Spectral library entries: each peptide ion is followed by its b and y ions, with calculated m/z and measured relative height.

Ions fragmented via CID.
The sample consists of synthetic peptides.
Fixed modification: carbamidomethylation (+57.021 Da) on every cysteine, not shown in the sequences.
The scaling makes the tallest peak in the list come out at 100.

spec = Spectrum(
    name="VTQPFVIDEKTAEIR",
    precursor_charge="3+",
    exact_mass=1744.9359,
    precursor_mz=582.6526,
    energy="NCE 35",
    mz_array=[201.1234, 288.2030, 329.1819, 423.7376, 481.2511, 537.7931, 660.8615, 709.3879, 729.8774, 773.4172, 823.9410],
    intensity_array=[2, 3, 1, 3, 3, 4, 2, 100, 1, 20, 5],
    ann=["b2", "y2", "b3", "y7^2+", "y8^2+", "y9^2+", "y11^2+", "y12^2+", "b13^2+", "y13^2+", "y14^2+"]
)

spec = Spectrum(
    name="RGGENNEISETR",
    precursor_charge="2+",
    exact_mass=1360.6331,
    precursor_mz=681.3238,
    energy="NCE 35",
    mz_array=[276.1666, 400.1939, 405.2092, 492.2412, 514.2368, 605.3253, 628.2798, 734.3679, 757.3223, 848.4108, 870.4064, 957.4385, 962.4537, 1086.4811, 1148.5178, 1187.5287, 1205.5393],
    intensity_array=[62, 11, 3, 5, 5, 26, 8, 4, 37, 4, 21, 12, 17, 100, 4, 11, 16],
    ann=["y2", "b4", "y3", "y4", "b5", "y5", "b6", "y6", "b7", "y7", "b8", "b9", "y8", "b10", "y10", "b11", "y11"]
)

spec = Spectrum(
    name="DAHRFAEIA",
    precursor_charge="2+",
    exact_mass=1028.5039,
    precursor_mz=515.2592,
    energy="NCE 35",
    mz_array=[203.1390, 314.1535, 324.1302, 332.1816, 349.6721, 414.1934, 422.2272, 457.7458, 470.7354, 480.2314, 550.2871, 627.2997, 698.3369, 706.3882, 827.3795, 843.4471],
    intensity_array=[4, 2, 2, 1, 3, 51, 21, 11, 100, 7, 1, 2, 9, 6, 32, 1],
    ann=["y2", "b5^2+", "b3", "y3", "b6^2+", "b7^2+", "y7^2+", "y8^2+", "b8^2+", "b4", "y5", "b5", "b6", "y6", "b7", "y7"]
)

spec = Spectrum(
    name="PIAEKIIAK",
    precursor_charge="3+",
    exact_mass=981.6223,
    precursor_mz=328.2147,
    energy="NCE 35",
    mz_array=[109.5786, 147.1128, 166.1206, 211.1441, 218.1499, 222.6627, 270.1630, 282.1812, 286.7101, 331.2340, 351.2314, 383.2471, 386.7500, 411.2238, 418.7657, 443.2920, 444.3181, 539.3188, 572.4130, 652.4028],
    intensity_array=[2, 19, 1, 23, 30, 44, 8, 8, 12, 4, 2, 11, 100, 23, 7, 70, 31, 25, 5, 1],
    ann=["y2^2+", "y1", "y3^2+", "b2", "y2", "y4^2+", "b5^2+", "b3", "y5^2+", "y3", "y6^2+", "b7^2+", "y7^2+", "b4", "b8^2+", "y8^2+", "y4", "b5", "y5", "b6"]
)

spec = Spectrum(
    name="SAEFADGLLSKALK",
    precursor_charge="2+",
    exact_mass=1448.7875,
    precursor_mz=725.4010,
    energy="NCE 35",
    mz_array=[260.1969, 288.1190, 331.2340, 415.2789, 435.1874, 459.3289, 472.7924, 506.2245, 508.3109, 546.3610, 560.2877, 581.8452, 595.8062, 621.2515, 646.3665, 652.3483, 659.4450, 678.2729, 681.8850, 772.5291, 791.3570, 829.5505, 904.4411, 944.5775, 991.4731, 1015.6146, 1119.5681, 1162.6830, 1190.6052, 1291.7256, 1303.6892],
    intensity_array=[6, 12, 12, 3, 9, 7, 1, 9, 5, 25, 5, 56, 2, 22, 47, 2, 38, 3, 6, 9, 9, 100, 10, 60, 4, 58, 5, 25, 18, 5, 33],
    ann=["y2", "b3", "y3", "y8^2+", "b4", "y4", "y9^2+", "b5", "y10^2+", "y5", "b11^2+", "y11^2+", "b12^2+", "b6", "y12^2+", "b13^2+", "y6", "b7", "y13^2+", "y7", "b8", "y8", "b9", "y9", "b10", "y10", "b11", "y11", "b12", "y12", "b13"]
)

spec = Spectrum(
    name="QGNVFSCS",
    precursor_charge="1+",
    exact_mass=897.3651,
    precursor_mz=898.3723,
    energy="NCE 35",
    mz_array=[266.0805, 300.1302, 353.1125, 399.1987, 500.1810, 546.2671, 599.2494, 633.2991, 713.2923, 770.3138, 793.3298],
    intensity_array=[2, 3, 7, 14, 28, 24, 22, 17, 10, 3, 100],
    ann=["y2", "b3", "y3", "b4", "y4", "b5", "y5", "b6", "y6", "y7", "b7"]
)

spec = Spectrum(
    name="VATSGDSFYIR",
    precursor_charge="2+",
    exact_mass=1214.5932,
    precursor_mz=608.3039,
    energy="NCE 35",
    mz_array=[175.1190, 272.1605, 288.2030, 359.1925, 416.2140, 451.2664, 472.7273, 523.2511, 531.2409, 558.7697, 598.3348, 618.2729, 685.3668, 765.3414, 800.3937, 857.4152, 928.4047, 944.4472, 1041.4888, 1045.4949, 1116.5320],
    intensity_array=[2, 7, 7, 3, 3, 16, 2, 100, 5, 8, 8, 1, 17, 5, 19, 47, 5, 37, 6, 48, 4],
    ann=["y1", "b3", "y2", "b4", "b5", "y3", "y8^2+", "y9^2+", "b6", "y10^2+", "y4", "b7", "y5", "b8", "y6", "y7", "b9", "y8", "b10", "y9", "y10"]
)

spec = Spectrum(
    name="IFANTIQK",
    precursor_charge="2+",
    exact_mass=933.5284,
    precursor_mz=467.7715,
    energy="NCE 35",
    mz_array=[147.1128, 261.1598, 275.1714, 332.1969, 388.2554, 411.2294, 446.2398, 489.3031, 603.3461, 660.3715, 674.3832, 788.4301, 821.4516],
    intensity_array=[2, 31, 2, 5, 1, 4, 2, 3, 10, 1, 100, 3, 13],
    ann=["y1", "b2", "y2", "b3", "y3", "y7^2+", "b4", "y4", "y5", "b6", "y6", "b7", "y7"]
)

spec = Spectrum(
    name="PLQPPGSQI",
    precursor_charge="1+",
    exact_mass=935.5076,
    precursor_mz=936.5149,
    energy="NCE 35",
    mz_array=[501.2667, 598.3195, 677.3617, 726.3781, 805.4203],
    intensity_array=[5, 100, 3, 3, 7],
    ann=["y5", "y6", "b7", "y7", "b8"]
)